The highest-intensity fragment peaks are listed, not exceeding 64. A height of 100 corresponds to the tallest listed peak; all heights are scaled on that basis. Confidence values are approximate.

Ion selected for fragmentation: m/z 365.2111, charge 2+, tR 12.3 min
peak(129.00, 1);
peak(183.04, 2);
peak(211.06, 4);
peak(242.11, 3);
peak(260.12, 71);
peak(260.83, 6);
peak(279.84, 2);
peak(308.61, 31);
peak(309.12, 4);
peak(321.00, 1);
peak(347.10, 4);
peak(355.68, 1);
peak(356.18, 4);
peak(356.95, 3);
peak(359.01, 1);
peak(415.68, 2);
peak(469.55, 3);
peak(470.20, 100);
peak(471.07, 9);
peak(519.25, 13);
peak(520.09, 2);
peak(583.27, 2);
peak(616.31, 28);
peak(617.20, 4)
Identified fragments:
260.12,y_2 +LK
616.31,y_6
308.61,y_6 2+
470.20,b_5
583.27,b_6 +L
242.11,y_2-H2O
471.07,b_5 iso1
617.20,y_6 iso1
Possible peptides:
1. IGSDPLK, 0.25
2. LPDGTVK, 0.20
3. VAALDLQ, 0.15
4. VAALDIQ, 0.15
Measured neutral mass: 728.408 Da

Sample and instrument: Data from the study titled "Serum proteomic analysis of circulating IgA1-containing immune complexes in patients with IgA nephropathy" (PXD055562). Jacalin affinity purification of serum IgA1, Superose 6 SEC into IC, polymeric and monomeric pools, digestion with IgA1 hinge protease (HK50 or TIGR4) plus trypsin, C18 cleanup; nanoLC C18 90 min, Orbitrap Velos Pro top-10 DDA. The sample: organism: Homo sapiens; material: blood serum; extract: polymeric IgA1 fraction. For digestion, trypsin was used. These spectra were measured on LTQ Orbitrap Velos. Fragment tolerance: 0.5 m/z.